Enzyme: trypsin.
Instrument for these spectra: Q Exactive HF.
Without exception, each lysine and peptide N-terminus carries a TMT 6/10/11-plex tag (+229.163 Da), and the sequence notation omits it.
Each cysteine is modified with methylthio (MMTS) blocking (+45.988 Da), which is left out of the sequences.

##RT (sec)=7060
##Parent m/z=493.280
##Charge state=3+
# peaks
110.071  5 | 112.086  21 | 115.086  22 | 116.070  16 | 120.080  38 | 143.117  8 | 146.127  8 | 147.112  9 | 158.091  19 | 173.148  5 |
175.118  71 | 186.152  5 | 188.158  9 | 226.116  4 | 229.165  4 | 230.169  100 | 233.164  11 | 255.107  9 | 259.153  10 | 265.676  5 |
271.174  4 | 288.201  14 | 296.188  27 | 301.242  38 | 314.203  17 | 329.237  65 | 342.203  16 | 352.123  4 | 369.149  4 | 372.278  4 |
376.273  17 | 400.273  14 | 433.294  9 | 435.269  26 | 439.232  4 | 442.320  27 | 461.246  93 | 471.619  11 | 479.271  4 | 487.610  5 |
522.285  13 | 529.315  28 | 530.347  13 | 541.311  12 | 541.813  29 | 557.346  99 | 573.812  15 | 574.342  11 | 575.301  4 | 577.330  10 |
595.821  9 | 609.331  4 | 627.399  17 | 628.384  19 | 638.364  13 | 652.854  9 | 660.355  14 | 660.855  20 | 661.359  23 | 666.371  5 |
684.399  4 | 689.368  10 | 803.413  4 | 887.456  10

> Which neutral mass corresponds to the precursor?
Subtract 1.00728 from the m/z and multiply the result by 3: 1476.818 Da.

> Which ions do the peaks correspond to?
175.12 [y_1]; 288.20 [y_2]; 435.27 [y_3]; 296.19 [y_4++]; 461.25 [y_7++]; 575.30 [y_9++]; 329.24 [b_1]; 442.32 [b_2]; 557.35 [b_3]; 887.46 [b_6]; 522.29 [b_7++]; 595.82 [b_8++]; 158.09 [y_1-NH3]; 271.17 [y_2-NH3]; 574.34 [y_4-NH3]; 689.37 [y_5-NH3]; 803.41 [y_6-NH3]; 301.24 [a_1]; 112.09 [imm(R-NH3)]; 120.08 [imm(F)]; 230.17 [cleaved tag]

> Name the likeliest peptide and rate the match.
{"VLDTNDRFLR": "99%"}

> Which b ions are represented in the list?
b1, b2, b3, b6, b7 and b8.

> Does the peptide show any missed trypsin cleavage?
1, C-terminal to R7.

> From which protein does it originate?
C-1-tetrahydrofolate synthase, cytoplasmic (Mthfd1, Q922D8, Mus musculus), residues 533 to 542; it is shared, with other genes numbering 4.

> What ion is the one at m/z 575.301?
The ion observed at m/z 575.301 is y_9++. It represents the last 9 residues (LDTNDRFLR), charge 2+.